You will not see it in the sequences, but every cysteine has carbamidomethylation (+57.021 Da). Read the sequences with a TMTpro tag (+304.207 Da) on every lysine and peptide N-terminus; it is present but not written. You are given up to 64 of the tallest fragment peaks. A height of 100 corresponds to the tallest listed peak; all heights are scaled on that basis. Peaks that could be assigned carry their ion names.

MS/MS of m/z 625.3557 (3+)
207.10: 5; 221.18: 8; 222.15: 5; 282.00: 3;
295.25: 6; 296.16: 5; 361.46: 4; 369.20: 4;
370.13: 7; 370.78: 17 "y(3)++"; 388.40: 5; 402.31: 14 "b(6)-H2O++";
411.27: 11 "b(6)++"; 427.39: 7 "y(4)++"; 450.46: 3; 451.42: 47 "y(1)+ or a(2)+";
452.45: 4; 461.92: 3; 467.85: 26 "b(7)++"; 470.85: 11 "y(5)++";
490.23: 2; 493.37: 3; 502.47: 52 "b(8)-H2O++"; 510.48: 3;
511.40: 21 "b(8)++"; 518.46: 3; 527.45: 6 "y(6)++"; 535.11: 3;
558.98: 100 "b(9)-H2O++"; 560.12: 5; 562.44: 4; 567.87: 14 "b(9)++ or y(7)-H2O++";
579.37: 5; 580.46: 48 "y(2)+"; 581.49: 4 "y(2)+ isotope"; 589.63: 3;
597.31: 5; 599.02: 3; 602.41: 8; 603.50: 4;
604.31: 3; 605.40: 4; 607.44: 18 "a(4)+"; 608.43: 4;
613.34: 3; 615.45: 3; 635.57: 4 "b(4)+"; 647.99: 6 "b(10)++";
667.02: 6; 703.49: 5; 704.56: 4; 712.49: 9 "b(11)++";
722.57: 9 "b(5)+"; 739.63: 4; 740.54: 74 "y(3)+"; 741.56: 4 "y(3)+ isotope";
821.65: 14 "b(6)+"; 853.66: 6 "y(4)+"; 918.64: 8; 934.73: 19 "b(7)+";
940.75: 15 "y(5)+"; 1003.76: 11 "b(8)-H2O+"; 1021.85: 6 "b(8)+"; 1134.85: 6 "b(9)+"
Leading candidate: SSGVSVLSLCEK
Chance of being right: 0.99
Other contenders: none found
Modifications: only the fixed ones | Molecular formula: C68[13C]14H142N16[15N]4O26S | Monoisotopic mass: 1873.0476 Da | Share of listed intensity explained: 79% | Protein's organism: Homo sapiens | Neutral mass: 1873.045 Da | Residues the ladder does not order: S1-V4

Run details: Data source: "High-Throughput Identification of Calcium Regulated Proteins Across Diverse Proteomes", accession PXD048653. The sample analysed here came from Homo sapiens. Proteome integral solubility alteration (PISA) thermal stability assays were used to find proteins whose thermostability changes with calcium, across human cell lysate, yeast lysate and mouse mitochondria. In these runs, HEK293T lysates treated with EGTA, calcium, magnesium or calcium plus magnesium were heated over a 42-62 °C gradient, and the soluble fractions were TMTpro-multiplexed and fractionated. Recorded for this sample: strain: HEK293T; material: cell lysate, soluble fraction after heating; treatment: thermal gradient 42-62 °C (PISA). Peptides were produced with trypsin as the protease. Acquisition details: instrument Orbitrap Eclipse, fragmentation CID. Fragment tolerance: 0.5 m/z.